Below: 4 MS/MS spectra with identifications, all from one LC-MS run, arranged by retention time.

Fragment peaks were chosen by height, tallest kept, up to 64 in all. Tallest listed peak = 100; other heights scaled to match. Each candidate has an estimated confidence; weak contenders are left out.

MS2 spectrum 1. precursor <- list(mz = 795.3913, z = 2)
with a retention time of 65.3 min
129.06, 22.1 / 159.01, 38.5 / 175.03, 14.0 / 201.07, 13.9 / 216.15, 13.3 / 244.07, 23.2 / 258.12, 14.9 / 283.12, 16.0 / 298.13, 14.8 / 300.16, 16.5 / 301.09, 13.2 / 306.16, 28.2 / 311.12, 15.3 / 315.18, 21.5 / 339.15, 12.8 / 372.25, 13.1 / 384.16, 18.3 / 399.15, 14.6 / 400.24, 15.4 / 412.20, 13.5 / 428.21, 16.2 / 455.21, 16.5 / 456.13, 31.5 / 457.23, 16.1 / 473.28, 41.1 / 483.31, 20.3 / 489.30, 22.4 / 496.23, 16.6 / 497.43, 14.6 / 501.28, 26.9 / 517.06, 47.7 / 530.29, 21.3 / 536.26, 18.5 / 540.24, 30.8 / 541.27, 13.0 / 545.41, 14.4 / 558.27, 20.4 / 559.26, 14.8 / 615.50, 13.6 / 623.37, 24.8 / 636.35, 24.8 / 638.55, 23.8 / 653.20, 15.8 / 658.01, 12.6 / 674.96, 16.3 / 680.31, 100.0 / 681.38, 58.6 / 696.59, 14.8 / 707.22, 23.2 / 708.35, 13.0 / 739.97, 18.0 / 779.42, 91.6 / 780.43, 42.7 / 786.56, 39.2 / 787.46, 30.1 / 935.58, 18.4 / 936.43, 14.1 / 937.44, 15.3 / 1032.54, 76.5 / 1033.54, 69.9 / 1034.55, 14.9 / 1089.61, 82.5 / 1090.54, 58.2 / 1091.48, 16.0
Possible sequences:
1. TGVGWGPGVVGSTEMR | 99%
Intensity explained: 57%; Measured neutral mass: 1588.768 Da
Assigned peaks:
129.06, 22.1 = n/a / 159.01, 38.5 = n/a / 175.03, 14.0 = y1 / 201.07, 13.9 = n/a / 216.15, 13.3 = n/a / 244.07, 23.2 = n/a / 258.12, 14.9 = b3 / 283.12, 16.0 = n/a / 298.13, 14.8 = n/a / 300.16, 16.5 = n/a / 301.09, 13.2 = n/a / 306.16, 28.2 = y2 / 311.12, 15.3 = n/a / 315.18, 21.5 = b4 / 339.15, 12.8 = n/a / 372.25, 13.1 = n/a / 384.16, 18.3 = n/a / 399.15, 14.6 = n/a / 400.24, 15.4 = n/a / 412.20, 13.5 = n/a / 428.21, 16.2 = n/a / 455.21, 16.5 = n/a / 456.13, 31.5 = n/a / 457.23, 16.1 = n/a / 473.28, 41.1 = a5 / 483.31, 20.3 = b5-H2O / 489.30, 22.4 = n/a / 496.23, 16.6 = n/a / 497.43, 14.6 = n/a / 501.28, 26.9 = b5 / 517.06, 47.7 = y10++ / 530.29, 21.3 = a6 / 536.26, 18.5 = y4 / 540.24, 30.8 = b6-H2O / 541.27, 13.0 = b6-H2O 13C / 545.41, 14.4 = y11++ / 558.27, 20.4 = b6 / 559.26, 14.8 = n/a / 615.50, 13.6 = n/a / 623.37, 24.8 = y5 / 636.35, 24.8 = n/a / 638.55, 23.8 = y12++ / 653.20, 15.8 = n/a / 658.01, 12.6 = n/a / 674.96, 16.3 = n/a / 680.31, 100.0 = y6 / 681.38, 58.6 = y6 13C / 696.59, 14.8 = n/a / 707.22, 23.2 = n/a / 708.35, 13.0 = n/a / 739.97, 18.0 = n/a / 779.42, 91.6 = y7 / 780.43, 42.7 = y7 13C / 786.56, 39.2 = prec-H2O++ / 787.46, 30.1 = n/a / 935.58, 18.4 = y9 / 936.43, 14.1 = y9 13C / 937.44, 15.3 = n/a / 1032.54, 76.5 = y10 / 1033.54, 69.9 = n/a / 1034.55, 14.9 = n/a / 1089.61, 82.5 = y11 / 1090.54, 58.2 = y11 13C / 1091.48, 16.0 = n/a

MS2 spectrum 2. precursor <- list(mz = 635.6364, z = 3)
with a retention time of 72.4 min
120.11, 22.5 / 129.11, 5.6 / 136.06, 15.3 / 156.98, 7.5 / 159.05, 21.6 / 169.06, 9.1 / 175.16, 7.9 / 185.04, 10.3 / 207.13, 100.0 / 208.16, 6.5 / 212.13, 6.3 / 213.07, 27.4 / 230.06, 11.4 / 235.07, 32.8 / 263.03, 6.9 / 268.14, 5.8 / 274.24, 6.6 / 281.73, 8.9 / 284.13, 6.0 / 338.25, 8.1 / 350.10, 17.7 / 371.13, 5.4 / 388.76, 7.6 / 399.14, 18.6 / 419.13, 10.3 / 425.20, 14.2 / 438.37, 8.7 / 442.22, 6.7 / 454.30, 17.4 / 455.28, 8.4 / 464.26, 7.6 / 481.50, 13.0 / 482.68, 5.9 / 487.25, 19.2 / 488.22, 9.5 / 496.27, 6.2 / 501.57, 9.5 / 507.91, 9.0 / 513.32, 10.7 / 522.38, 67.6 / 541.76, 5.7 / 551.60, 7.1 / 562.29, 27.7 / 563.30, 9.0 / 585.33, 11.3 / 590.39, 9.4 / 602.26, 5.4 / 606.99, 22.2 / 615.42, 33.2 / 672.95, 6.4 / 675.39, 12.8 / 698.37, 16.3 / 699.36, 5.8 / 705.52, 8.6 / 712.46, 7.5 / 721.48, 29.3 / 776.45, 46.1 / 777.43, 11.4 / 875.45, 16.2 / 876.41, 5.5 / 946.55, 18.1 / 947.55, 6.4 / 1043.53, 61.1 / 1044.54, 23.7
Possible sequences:
1. SFDNPDWPAVTIHSYR | 99%
Intensity explained: 70%; Measured neutral mass: 1903.887 Da
Assigned peaks:
120.11, 22.5 = imm F / 129.11, 5.6 = n/a / 136.06, 15.3 = imm Y / 156.98, 7.5 = n/a / 159.05, 21.6 = imm W / 169.06, 9.1 = n/a / 175.16, 7.9 = y1 / 185.04, 10.3 = n/a / 207.13, 100.0 = a2 / 208.16, 6.5 = n/a / 212.13, 6.3 = n/a / 213.07, 27.4 = y3++ / 230.06, 11.4 = n/a / 235.07, 32.8 = b2 / 263.03, 6.9 = n/a / 268.14, 5.8 = n/a / 274.24, 6.6 = n/a / 281.73, 8.9 = y4++ / 284.13, 6.0 = n/a / 338.25, 8.1 = y2 / 350.10, 17.7 = b3 / 371.13, 5.4 = n/a / 388.76, 7.6 = y6++ / 399.14, 18.6 = n/a / 419.13, 10.3 = n/a / 425.20, 14.2 = y3 / 438.37, 8.7 = y7++ / 442.22, 6.7 = n/a / 454.30, 17.4 = n/a / 455.28, 8.4 = n/a / 464.26, 7.6 = b4 / 481.50, 13.0 = y12+++ / 482.68, 5.9 = n/a / 487.25, 19.2 = n/a / 488.22, 9.5 = n/a / 496.27, 6.2 = n/a / 501.57, 9.5 = n/a / 507.91, 9.0 = n/a / 513.32, 10.7 = y9-H2O++ or y13-H2O+++ / 522.38, 67.6 = y9++ / 541.76, 5.7 = n/a / 551.60, 7.1 = n/a / 562.29, 27.7 = y4 / 563.30, 9.0 = y4 13C / 585.33, 11.3 = n/a / 590.39, 9.4 = n/a / 602.26, 5.4 = n/a / 606.99, 22.2 = n/a / 615.42, 33.2 = y10++ / 672.95, 6.4 = y11++ / 675.39, 12.8 = y5 / 698.37, 16.3 = n/a / 699.36, 5.8 = n/a / 705.52, 8.6 = n/a / 712.46, 7.5 = y12-H2O++ / 721.48, 29.3 = y12++ / 776.45, 46.1 = y6 / 777.43, 11.4 = y6 13C / 875.45, 16.2 = y7 / 876.41, 5.5 = y7 13C / 946.55, 18.1 = y8 / 947.55, 6.4 = y8 13C / 1043.53, 61.1 = y9 / 1044.54, 23.7 = y9 13C

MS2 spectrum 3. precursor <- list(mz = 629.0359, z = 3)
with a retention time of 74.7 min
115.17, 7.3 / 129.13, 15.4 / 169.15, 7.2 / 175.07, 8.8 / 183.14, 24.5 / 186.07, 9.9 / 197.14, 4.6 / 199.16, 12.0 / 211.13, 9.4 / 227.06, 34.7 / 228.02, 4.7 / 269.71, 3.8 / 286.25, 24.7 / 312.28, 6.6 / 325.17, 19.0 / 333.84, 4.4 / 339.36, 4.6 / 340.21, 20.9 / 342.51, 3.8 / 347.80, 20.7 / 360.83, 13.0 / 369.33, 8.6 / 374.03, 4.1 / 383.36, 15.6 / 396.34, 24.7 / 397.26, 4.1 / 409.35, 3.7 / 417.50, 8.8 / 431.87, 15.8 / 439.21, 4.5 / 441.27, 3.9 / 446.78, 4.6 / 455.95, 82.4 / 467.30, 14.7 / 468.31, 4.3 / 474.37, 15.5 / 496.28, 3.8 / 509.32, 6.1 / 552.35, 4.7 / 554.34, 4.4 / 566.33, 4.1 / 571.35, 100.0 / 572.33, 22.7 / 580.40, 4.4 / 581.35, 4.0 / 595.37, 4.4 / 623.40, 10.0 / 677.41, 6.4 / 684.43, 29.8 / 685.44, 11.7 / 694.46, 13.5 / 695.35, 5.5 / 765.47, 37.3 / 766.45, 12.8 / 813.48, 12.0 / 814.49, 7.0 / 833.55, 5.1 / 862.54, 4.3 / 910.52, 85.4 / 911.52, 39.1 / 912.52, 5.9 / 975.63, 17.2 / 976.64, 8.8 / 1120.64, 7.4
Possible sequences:
1. LGKPVQAAPLPELPGIER | 99%
Intensity explained: 69%; Measured neutral mass: 1884.086 Da
Assigned peaks:
115.17, 7.3 = n/a / 129.13, 15.4 = n/a / 169.15, 7.2 = n/a / 175.07, 8.8 = y1 / 183.14, 24.5 = n/a / 186.07, 9.9 = n/a / 197.14, 4.6 = n/a / 199.16, 12.0 = n/a / 211.13, 9.4 = n/a / 227.06, 34.7 = n/a / 228.02, 4.7 = n/a / 269.71, 3.8 = n/a / 286.25, 24.7 = y5++ or y2-H2O / 312.28, 6.6 = b6++ / 325.17, 19.0 = n/a / 333.84, 4.4 = n/a / 339.36, 4.6 = n/a / 340.21, 20.9 = n/a / 342.51, 3.8 = n/a / 347.80, 20.7 = b7++ / 360.83, 13.0 = n/a / 369.33, 8.6 = n/a / 374.03, 4.1 = n/a / 383.36, 15.6 = b8++ / 396.34, 24.7 = b4 / 397.26, 4.1 = b4 13C / 409.35, 3.7 = n/a / 417.50, 8.8 = n/a / 431.87, 15.8 = b9++ / 439.21, 4.5 = n/a / 441.27, 3.9 = n/a / 446.78, 4.6 = n/a / 455.95, 82.4 = y8++ / 467.30, 14.7 = n/a / 468.31, 4.3 = n/a / 474.37, 15.5 = y4 / 496.28, 3.8 = n/a / 509.32, 6.1 = n/a / 552.35, 4.7 = n/a / 554.34, 4.4 = y5-NH3 / 566.33, 4.1 = n/a / 571.35, 100.0 = y5 / 572.33, 22.7 = y5 13C / 580.40, 4.4 = n/a / 581.35, 4.0 = n/a / 595.37, 4.4 = n/a / 623.40, 10.0 = b6 / 677.41, 6.4 = b7-NH3 / 684.43, 29.8 = y6 / 685.44, 11.7 = y6 13C / 694.46, 13.5 = b7 / 695.35, 5.5 = b7 13C / 765.47, 37.3 = b8 / 766.45, 12.8 = b8 13C / 813.48, 12.0 = y7 / 814.49, 7.0 = y7 13C / 833.55, 5.1 = n/a / 862.54, 4.3 = b9 / 910.52, 85.4 = y8 / 911.52, 39.1 = y8 13C / 912.52, 5.9 = n/a / 975.63, 17.2 = b10 / 976.64, 8.8 = b10 13C / 1120.64, 7.4 = y10

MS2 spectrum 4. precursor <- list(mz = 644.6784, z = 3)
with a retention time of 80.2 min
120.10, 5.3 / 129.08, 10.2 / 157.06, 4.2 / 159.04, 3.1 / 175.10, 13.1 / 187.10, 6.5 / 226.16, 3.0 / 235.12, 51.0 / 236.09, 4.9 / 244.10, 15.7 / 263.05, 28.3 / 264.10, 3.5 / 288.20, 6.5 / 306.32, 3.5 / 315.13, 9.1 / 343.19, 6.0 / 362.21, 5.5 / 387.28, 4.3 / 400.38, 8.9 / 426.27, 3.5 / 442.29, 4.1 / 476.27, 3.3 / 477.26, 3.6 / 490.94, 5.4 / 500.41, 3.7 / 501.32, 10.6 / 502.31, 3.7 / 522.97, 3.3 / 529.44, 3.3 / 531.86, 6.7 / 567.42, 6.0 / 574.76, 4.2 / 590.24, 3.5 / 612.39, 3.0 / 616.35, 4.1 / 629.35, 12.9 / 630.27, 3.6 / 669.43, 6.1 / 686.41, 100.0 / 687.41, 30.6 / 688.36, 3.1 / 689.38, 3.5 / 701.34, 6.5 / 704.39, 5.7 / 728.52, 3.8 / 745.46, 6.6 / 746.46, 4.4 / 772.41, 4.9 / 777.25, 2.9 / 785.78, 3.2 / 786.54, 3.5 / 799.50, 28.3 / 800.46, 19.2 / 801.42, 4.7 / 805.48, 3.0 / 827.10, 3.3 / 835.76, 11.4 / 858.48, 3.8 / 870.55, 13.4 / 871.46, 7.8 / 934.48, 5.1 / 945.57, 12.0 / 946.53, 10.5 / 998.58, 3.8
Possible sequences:
1. DFVDKVTEQAIGQNVLR | 99%
Intensity explained: 67%; Measured neutral mass: 1931.013 Da
Assigned peaks:
120.10, 5.3 = imm F / 129.08, 10.2 = n/a / 157.06, 4.2 = y1-H2O / 159.04, 3.1 = n/a / 175.10, 13.1 = y1 / 187.10, 6.5 = n/a / 226.16, 3.0 = n/a / 235.12, 51.0 = a2 / 236.09, 4.9 = n/a / 244.10, 15.7 = n/a / 263.05, 28.3 = b2 / 264.10, 3.5 = n/a / 288.20, 6.5 = y2 / 306.32, 3.5 = n/a / 315.13, 9.1 = y5++ / 343.19, 6.0 = n/a / 362.21, 5.5 = b3 / 387.28, 4.3 = y3 / 400.38, 8.9 = y7++ / 426.27, 3.5 = n/a / 442.29, 4.1 = n/a / 476.27, 3.3 = n/a / 477.26, 3.6 = b4 / 490.94, 5.4 = n/a / 500.41, 3.7 = n/a / 501.32, 10.6 = y4 / 502.31, 3.7 = y4 13C / 522.97, 3.3 = n/a / 529.44, 3.3 = n/a / 531.86, 6.7 = b9++ / 567.42, 6.0 = b10++ / 574.76, 4.2 = n/a / 590.24, 3.5 = n/a / 612.39, 3.0 = y5-NH3 / 616.35, 4.1 = n/a / 629.35, 12.9 = y5 / 630.27, 3.6 = y5 13C / 669.43, 6.1 = n/a / 686.41, 100.0 = y6 / 687.41, 30.6 = y6 13C / 688.36, 3.1 = n/a / 689.38, 3.5 = n/a / 701.34, 6.5 = n/a / 704.39, 5.7 = b6 / 728.52, 3.8 = y13++ / 745.46, 6.6 = n/a / 746.46, 4.4 = n/a / 772.41, 4.9 = n/a / 777.25, 2.9 = n/a / 785.78, 3.2 = n/a / 786.54, 3.5 = n/a / 799.50, 28.3 = y7 / 800.46, 19.2 = n/a / 801.42, 4.7 = n/a / 805.48, 3.0 = b7 / 827.10, 3.3 = n/a / 835.76, 11.4 = y15++ / 858.48, 3.8 = n/a / 870.55, 13.4 = y8 / 871.46, 7.8 = y8 13C / 934.48, 5.1 = b8 / 945.57, 12.0 = n/a / 946.53, 10.5 = n/a / 998.58, 3.8 = y9

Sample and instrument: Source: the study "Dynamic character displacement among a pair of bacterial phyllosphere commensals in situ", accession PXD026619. Organisms in this study: Rhizobium sp. Leaf68 and Sphingomonas sp. Leaf257. The enzyme used for digestion was trypsin. Which instrument and fragmentation? Orbitrap Fusion and HCD. Fragment masses are of low resolution, good to about 0.5 m/z.